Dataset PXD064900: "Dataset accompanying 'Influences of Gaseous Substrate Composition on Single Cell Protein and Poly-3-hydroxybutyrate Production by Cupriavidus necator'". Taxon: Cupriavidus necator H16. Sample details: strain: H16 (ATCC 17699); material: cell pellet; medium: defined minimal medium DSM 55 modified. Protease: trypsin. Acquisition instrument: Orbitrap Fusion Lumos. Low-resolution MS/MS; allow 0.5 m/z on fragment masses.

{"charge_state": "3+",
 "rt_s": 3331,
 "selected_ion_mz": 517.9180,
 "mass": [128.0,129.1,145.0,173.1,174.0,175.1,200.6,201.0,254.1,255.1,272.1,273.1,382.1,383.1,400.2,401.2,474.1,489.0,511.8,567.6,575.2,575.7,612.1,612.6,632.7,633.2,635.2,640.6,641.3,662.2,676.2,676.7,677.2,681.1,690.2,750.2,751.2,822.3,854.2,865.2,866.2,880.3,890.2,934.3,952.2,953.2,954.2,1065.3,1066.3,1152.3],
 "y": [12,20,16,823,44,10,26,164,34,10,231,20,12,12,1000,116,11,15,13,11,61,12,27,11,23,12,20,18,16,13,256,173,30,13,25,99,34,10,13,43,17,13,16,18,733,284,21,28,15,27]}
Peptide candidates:
1) SLSDDRSEFDPRK - strong, 90%
PTMs: none
Molecular formula: C64H102N20O25
Calculated mass: 1550.7325 Da
Mass error: -0.2 ppm
Explained intensity: 53%
Organism: Cupriavidus necator
Neutral mass: 1550.732 Da
Explained peaks: [(173.1, "a2+"), (200.6, "y3++"), (201.0, "b2+"), (400.2, "y3+"), (401.2, "y3+ 13C"), (575.2, "y9++"), (632.7, "y10++"), (676.2, "y11++"), (1152.3, "b10+")]